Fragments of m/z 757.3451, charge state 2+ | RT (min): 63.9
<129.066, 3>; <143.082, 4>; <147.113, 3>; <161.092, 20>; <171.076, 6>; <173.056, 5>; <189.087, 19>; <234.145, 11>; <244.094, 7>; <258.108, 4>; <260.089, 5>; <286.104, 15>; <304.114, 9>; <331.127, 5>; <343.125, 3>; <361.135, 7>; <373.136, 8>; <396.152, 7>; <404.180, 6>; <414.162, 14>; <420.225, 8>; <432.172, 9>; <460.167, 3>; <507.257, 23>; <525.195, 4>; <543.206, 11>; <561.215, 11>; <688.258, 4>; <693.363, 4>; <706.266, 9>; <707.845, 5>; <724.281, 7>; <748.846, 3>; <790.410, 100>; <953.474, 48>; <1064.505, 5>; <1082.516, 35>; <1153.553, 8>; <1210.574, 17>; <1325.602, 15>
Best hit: TSDGAEYPSVSWSK
Estimated confidence: 99%
Modified residues: none
Formula: C66H96N16O25
Explained intensity: 94%
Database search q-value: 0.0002
Protein match: Basement membrane-specific heparan sulfate proteoglycan core protein (WBGene00099475, A0A8R1YA67)
Order taken from the database: T1-S2, S9-V10
Peak annotations: 147.11 y1, 234.15 y2, 420.23 y3, 507.26 y4, 693.36 y6, 790.41 y7, 953.47 y8, 1082.52 y9, 1153.55 y10, 1210.57 y11, 1325.60 y12, 189.09 b2, 304.11 b3, 361.14 b4, 432.17 b5, 561.22 b6, 724.28 b7, 1064.51 y9-H2O, 171.08 b2-H2O, 286.10 b3-H2O, 343.13 b4-H2O, 414.16 b5-H2O, 543.21 b6-H2O, 706.27 b7-H2O, 161.09 a2, 404.18 a5, 129.07 internal GA, 173.06 internal DG, 244.09 internal DGA, 258.11 internal GAE, 260.09 internal SDG, 331.13 internal SDGA, 373.14 internal DGAE

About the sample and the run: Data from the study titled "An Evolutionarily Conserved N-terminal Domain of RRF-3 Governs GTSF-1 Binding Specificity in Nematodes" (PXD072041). Species listed for the study: Caenorhabditis briggsae and Pristionchus pacificus. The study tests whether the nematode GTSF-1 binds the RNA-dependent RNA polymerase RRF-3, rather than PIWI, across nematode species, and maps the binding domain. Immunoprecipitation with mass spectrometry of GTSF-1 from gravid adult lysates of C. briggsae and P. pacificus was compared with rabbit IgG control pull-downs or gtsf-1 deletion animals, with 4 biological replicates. The sample: material: whole animals (gravid adults); genotype: wild type; treatment: IgG control (rabbit IgG); time: adult; extract: immunoprecipitation. Proteins were digested with trypsin. The measurements used Q Exactive Plus as the mass spectrometer and HCD for fragmentation.